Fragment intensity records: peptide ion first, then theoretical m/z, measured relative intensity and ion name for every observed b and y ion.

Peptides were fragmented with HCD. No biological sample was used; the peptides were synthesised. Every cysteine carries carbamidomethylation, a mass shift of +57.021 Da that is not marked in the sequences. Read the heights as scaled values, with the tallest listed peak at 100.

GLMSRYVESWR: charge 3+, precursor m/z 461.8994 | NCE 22
171.113 8 b(2)
175.119 1 y(1)
224.619 1 y(3)++
273.147 1 b(5)++
289.140 1 y(4)++
302.153 1 b(3)
338.674 1 y(5)++
354.679 1 b(6)++
361.198 1 y(2)
404.213 1 b(7)++
420.206 1 y(6)++
448.230 4 y(3)
468.734 1 b(8)++
498.257 1 y(7)++
541.773 23 y(8)++
545.286 1 b(5)
577.273 7 y(4)
607.293 100 y(9)++
663.835 1 y(10)++
676.341 1 y(5)
708.350 2 b(6)
807.418 1 b(7)
839.405 1 y(6)

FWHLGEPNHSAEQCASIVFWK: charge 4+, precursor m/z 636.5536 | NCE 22
147.113 6 y(1)
333.192 4 y(2)
480.261 17 y(3)
505.760 5 y(8)++
511.901 19 b(13)+++
565.244 20 b(14)+++
579.329 42 y(4)
603.278 5 b(10)++
692.413 21 y(5)
703.318 22 b(12)++
767.347 59 b(13)++
770.362 7 b(6)
779.445 100 y(6)
847.362 27 b(14)++
850.482 25 y(7)
882.881 7 b(15)++
926.397 17 b(16)++
1010.513 7 y(8)

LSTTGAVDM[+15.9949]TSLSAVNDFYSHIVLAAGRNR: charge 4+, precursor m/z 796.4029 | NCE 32
175.119 49 y(1)
201.123 45 b(2)
289.162 8 y(2)
428.759 4 y(8)++
501.944 4 y(13)+++
502.284 4 y(4)
531.277 10 b(6)
553.831 19 y(10)++
597.347 27 y(11)++
611.324 5 y(16)+++
630.346 8 b(7)
644.359 7 y(6)
678.878 34 y(12)++
745.373 8 b(8)
752.413 89 y(13)++
809.926 43 y(14)++
866.948 100 y(15)++
908.457 17 y(25)+++
916.482 57 y(16)++
952.000 46 y(17)++
995.516 87 y(18)++
1052.058 27 y(19)++
1095.574 31 y(20)++
1146.098 21 y(21)++

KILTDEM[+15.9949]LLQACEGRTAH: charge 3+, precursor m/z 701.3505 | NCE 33
156.077 100 y(1)
227.114 6 y(2)
242.186 4 b(2)
328.162 2 y(3)
355.270 7 b(3)
424.215 3 b(7)++
451.201 3 y(8)++
541.284 9 y(5)
670.327 10 y(6)
700.388 6 b(6)
701.832 20 y(12)++
830.357 18 y(7)
847.423 11 b(7)
874.391 2 y(15)++
901.394 27 y(8)
930.933 3 y(16)++
960.507 10 b(8)
1029.453 17 y(9)
1073.591 3 b(9)
1142.537 7 y(10)

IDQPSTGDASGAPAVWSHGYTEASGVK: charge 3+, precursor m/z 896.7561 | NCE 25
147.113 3 y(1)
229.118 21 b(2)
246.181 1 y(2)
303.203 2 y(3)
357.177 60 b(3)
390.235 3 y(4)
454.230 4 b(4)
461.272 4 y(5)
524.757 5 y(10)++
541.262 3 b(5)
568.273 4 y(11)++
590.314 1 y(6)
642.309 4 b(6)
661.312 8 y(12)++
691.362 2 y(7)
699.331 2 b(7)
710.846 3 y(13)++
746.365 2 y(14)++
794.891 31 y(15)++
814.358 3 b(8)
830.410 5 y(16)++
854.425 3 y(8)
858.921 20 y(17)++
885.395 6 b(9)
902.437 25 y(18)++
911.447 10 y(9)
937.955 25 y(19)++
972.427 1 b(10)
995.469 11 y(20)++
1023.979 36 y(21)++
1029.448 1 b(11)
1048.506 6 y(10)
1074.503 17 y(22)++
1100.485 4 b(12)
1118.019 14 y(23)++
1135.538 8 y(11)
1166.546 100 y(24)++
1197.538 1 b(13)
1288.088 2 y(26)++
1321.617 8 y(12)
1420.686 2 y(13)
1491.723 1 y(14)
1588.775 8 y(15)
1874.903 1 y(19)

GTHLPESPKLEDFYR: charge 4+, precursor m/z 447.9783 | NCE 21
159.076 1 b(2)
169.595 2 y(2)++
175.119 5 y(1)
205.113 1 b(4)++
243.129 11 y(3)++
253.640 7 b(5)++
296.135 10 b(3)
300.642 3 y(4)++
318.161 16 b(6)++
338.182 60 y(2)
356.522 15 y(8)+++
361.677 21 b(7)++
385.533 6 y(9)+++
397.212 2 b(11)+++
409.219 23 b(4)
421.706 1 y(6)++
435.554 5 b(12)+++
460.898 5 y(11)+++
474.251 1 b(9)++
484.577 1 b(13)+++
485.251 23 y(3)
485.753 9 y(7)++
498.593 1 y(12)+++
506.272 4 b(5)
530.793 4 b(10)++
534.280 100 y(8)++
544.279 5 y(13)+++
577.796 83 y(9)++
577.962 3 y(14)+++
595.314 9 b(11)++
600.278 13 y(4)
635.315 14 b(6)
642.317 11 y(10)++
652.828 54 b(12)++
690.843 2 y(11)++
722.347 4 b(7)
726.362 2 b(13)++
729.320 4 y(5)
747.385 1 y(12)++
842.404 7 y(6)
970.499 1 y(7)

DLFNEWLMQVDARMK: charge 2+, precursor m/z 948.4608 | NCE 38
229.118 46 b(2)
278.153 6 y(2)
376.187 11 b(3)
434.254 7 y(3)
505.292 100 y(4)
619.272 25 b(5)
620.318 19 y(5)
719.387 24 y(6)
805.352 5 b(6)
847.445 33 y(7)
978.486 80 y(8)
1091.570 74 y(9)
1277.649 47 y(10)
1406.692 13 y(11)
1520.735 14 y(12)